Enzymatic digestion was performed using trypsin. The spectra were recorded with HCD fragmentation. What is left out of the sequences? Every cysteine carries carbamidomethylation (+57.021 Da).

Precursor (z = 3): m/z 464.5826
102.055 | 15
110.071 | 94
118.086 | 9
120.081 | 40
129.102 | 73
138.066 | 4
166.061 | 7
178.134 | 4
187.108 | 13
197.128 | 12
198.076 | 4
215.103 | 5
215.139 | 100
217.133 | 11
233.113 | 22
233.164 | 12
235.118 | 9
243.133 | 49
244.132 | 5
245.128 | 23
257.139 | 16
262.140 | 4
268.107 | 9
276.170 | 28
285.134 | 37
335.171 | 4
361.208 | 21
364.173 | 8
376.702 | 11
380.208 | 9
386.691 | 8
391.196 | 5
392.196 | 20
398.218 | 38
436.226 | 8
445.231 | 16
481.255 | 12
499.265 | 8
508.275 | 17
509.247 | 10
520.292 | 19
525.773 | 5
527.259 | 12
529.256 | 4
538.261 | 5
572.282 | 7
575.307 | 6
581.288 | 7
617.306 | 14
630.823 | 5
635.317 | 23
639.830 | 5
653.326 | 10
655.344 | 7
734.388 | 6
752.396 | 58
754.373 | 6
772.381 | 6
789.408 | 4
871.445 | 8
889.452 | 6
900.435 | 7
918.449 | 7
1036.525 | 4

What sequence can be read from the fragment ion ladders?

The 3+ precursor at m/z 464.5826 corresponds to a neutral mass of 1390.726 Da.

For the y series, read from the C-terminus and start from water plus a proton (19.018):
y1 118.086: +99.068 = V
y2 233.113: +115.027 = D
y3 361.208: +128.095 = K
y4 508.275: +147.067 = F
y5 655.344: +147.069 = F
y6 752.396: +97.052 = P
y7 889.452: +137.056 = H
y8 1036.525: +147.073 = F
Step from the last y ion to MH+: 355.21 = residues not identified by this step

That gives <355.21>FHPFFKDV; these steps do not settle the rest.

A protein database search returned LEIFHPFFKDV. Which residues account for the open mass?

LEI weighs 355.211, for the gap of 355.21.
Calculated mass 1390.729 Da; observed 1390.726 Da.

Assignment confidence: confident, 99%
Labelled peaks: 215.14: a2+, 110.07: H immonium, 752.40: y6+, 243.13: b2+, 120.08: F immonium, 398.22: IFH internal, 285.13: FH internal, 276.17: FK internal, 245.13: PF internal, 635.32: PFFKD internal, 233.11: y2+, 361.21: y3+, 392.20: PFF internal, 520.29: PFFK internal, 508.28: y4+, 257.14: FH-CO internal, 445.23: y7++, 102.06: E immonium, 527.26: EIFH internal, 376.70: y6++, 217.13: PF-CO internal, 235.12: HP internal, 118.09: y1+, 436.23: y7-H2O++, 871.45: y7-H2O+, 655.34: y5+, 575.31: y9++, 889.45: y7+, 734.39: y6-H2O+, 215.10: y2-H2O+, 630.82: y10-H2O++, 391.20: FKD internal, 639.83: y10++, 538.26: FFKD internal, 529.26: FHPF internal, 1036.53: y8+